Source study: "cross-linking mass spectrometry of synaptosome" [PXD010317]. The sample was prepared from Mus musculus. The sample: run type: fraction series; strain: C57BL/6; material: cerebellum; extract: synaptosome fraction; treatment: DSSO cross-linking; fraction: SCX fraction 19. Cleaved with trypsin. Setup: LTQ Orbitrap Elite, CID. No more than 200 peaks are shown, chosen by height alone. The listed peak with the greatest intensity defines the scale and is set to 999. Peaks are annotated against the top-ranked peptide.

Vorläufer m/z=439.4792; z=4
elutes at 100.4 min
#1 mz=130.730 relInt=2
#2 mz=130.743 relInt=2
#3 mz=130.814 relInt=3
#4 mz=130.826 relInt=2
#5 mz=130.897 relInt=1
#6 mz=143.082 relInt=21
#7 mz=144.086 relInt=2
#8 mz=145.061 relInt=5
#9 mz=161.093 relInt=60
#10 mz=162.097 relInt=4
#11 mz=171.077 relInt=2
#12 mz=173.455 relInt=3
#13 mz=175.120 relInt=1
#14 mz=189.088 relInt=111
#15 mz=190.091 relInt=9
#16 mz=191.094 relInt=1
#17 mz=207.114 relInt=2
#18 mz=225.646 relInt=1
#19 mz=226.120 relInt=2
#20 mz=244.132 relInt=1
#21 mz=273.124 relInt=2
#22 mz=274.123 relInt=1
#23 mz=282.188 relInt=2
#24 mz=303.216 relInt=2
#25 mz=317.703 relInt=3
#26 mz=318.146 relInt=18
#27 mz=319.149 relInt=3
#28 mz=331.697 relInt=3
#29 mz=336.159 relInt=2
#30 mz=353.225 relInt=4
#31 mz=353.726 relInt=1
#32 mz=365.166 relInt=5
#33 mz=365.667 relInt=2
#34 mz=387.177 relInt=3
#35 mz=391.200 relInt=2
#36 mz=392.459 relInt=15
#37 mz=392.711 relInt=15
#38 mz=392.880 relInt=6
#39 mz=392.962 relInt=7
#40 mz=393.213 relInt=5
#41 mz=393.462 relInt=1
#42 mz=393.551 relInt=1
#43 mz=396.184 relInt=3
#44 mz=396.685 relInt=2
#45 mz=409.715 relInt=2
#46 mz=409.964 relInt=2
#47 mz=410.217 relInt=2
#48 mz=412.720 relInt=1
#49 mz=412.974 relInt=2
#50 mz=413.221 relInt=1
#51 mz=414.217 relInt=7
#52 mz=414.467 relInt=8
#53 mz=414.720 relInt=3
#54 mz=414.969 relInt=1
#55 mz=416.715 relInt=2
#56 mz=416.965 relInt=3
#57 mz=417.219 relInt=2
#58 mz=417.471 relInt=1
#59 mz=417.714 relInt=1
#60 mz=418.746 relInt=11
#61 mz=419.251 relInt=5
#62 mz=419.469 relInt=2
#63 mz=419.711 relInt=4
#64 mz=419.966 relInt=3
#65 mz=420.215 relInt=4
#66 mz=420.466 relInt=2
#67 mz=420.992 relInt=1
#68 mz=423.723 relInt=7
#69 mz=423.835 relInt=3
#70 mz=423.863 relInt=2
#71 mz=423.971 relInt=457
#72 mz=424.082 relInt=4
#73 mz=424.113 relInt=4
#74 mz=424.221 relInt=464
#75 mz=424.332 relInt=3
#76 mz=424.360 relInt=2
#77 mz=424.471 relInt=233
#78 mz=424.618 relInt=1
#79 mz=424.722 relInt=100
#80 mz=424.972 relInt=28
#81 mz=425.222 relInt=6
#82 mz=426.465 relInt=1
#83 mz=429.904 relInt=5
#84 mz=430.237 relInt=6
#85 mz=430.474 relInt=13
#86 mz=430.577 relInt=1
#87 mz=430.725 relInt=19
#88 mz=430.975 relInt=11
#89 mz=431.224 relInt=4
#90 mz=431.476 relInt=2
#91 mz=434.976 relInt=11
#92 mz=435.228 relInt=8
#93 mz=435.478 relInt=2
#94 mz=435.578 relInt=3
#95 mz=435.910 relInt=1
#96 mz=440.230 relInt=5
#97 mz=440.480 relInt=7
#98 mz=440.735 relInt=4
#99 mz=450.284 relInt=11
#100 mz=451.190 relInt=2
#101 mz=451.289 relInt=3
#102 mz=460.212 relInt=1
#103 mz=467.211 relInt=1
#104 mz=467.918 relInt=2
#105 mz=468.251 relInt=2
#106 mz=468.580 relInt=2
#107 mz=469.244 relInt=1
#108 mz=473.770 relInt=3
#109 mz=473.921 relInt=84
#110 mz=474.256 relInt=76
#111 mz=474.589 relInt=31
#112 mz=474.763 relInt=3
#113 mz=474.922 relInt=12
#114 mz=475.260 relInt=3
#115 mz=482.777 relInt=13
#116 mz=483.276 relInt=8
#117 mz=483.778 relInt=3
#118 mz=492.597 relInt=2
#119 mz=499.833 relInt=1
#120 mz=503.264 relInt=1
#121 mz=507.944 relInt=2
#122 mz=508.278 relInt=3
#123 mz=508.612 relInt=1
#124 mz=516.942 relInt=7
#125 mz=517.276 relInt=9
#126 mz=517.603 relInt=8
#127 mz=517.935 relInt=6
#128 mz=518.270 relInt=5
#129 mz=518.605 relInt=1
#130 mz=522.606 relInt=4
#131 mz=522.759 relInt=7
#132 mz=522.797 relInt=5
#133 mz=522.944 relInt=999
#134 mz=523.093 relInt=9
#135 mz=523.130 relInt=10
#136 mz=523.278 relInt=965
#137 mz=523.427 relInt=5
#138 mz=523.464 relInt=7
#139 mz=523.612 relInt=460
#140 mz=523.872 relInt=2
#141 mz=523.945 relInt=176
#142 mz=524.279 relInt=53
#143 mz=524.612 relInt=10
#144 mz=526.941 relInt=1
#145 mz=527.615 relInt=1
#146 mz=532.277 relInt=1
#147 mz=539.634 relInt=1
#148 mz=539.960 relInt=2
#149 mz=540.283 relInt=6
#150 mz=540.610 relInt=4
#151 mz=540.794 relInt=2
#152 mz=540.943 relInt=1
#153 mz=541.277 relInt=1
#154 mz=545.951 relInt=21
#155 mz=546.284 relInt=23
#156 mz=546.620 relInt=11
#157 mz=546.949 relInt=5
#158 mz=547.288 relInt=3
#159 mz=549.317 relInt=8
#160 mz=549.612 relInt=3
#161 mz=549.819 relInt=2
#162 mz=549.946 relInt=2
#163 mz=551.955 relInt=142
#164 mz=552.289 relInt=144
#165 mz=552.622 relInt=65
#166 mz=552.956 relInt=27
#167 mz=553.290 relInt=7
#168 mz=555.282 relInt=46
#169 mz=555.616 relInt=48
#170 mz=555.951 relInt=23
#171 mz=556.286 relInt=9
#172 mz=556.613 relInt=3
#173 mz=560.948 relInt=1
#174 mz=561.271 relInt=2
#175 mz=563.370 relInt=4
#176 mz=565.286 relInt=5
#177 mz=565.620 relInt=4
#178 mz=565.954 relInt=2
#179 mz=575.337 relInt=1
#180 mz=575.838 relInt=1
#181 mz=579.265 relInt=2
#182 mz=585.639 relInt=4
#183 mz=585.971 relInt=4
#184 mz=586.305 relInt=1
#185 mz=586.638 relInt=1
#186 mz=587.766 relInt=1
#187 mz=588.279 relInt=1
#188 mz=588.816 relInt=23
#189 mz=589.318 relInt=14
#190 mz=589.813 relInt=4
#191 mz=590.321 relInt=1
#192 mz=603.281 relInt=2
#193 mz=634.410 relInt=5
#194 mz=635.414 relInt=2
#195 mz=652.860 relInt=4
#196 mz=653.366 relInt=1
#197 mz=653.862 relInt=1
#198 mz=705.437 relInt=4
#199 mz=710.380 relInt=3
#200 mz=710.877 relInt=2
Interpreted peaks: 175.120 [y1 +R], 303.216 [y2 +K], 450.284 [y3 +F], 225.646 [y3^2+], 563.370 [y4 +L], 282.188 [y4^2+], 634.410 [y5 +A], 353.225 [y6^2+ +A], 418.746 [y7^2+ +M], 482.777 [y8^2+ +Q], 588.816 [y10^2+ +PD], 392.880 [y10^3+], 652.860 [y11^2+ +K], 435.578 [y11^3+], 710.380 [y12^2+ +D], 473.921 [y12^3+], 522.944 [y13^3+ +F], 392.459 [y13^4+], 551.955 [y14^3+ +S], 414.217 [y14^4+], 189.088 [b2 +TS], 336.159 [b3 +F], 396.184 [b7^2+], 460.212 [b8^2+ +Q], 171.077 [b2-H2O], 318.146 [b3-H2O], 561.271 [b5-H2O], 387.177 [b7-H2O^2+], 587.766 [b11-H2O^2+], 161.093 [a2], 434.976 [p-H2O^4+], 435.228 [p-NH3^4+], 585.639 [p^3+], 143.082 [internal AA], 244.132 [internal DK], 274.123 [internal MAA], 391.200 [internal FDK], 469.244 [internal KPDQ], 144.086 [internal AA 13C], 162.097 [a2 13C], 190.091 [b2 13C], 191.094 [b2 13C2], 319.149 [b3-H2O 13C], 353.726 [y6^2+ 13C], 392.711 [y13^4+ 13C], 392.962 [y13^4+ 13C2], 393.213 [y13^4+ 13C3], 396.685 [b7^2+ 13C], 414.467 [y14^4+ 13C], 414.720 [y14^4+ 13C2], 414.969 [y14^4+ 13C3], 419.251 [y7^2+ 13C], 435.478 [p-NH3^4+ 13C], 435.910 [y11^3+ 13C], 451.289 [y3 13C], 474.256 [y12^3+ 13C], 474.589 [y12^3+ 13C2], 474.922 [y12^3+ 13C3], 483.276 [y8^2+ 13C], 483.778 [y8^2+ 13C2], 523.278 [y13^3+ 13C], 523.612 [y13^3+ 13C2], 523.945 [y13^3+ 13C3], 552.289 [y14^3+ 13C], 552.622 [y14^3+ 13C2], 552.956 [y14^3+ 13C3], 585.971 [p^3+ 13C], 586.305 [p^3+ 13C2], 586.638 [p^3+ 13C3], 589.318 [y10^2+ 13C], 635.414 [y5 13C], 653.366 [y11^2+ 13C], 653.862 [y11^2+ 13C2], 710.877 [y12^2+ 13C]
Assignment: TSFDKPDQMAALFKR
Reliability: 0.99
Mods: none | Monoisotopic mass: 1753.8821 Da | Cleavages seen: 13 of 14 | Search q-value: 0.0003 | Neutral mass: 1753.888 Da | Order not fixed by the main ion series: P6-D7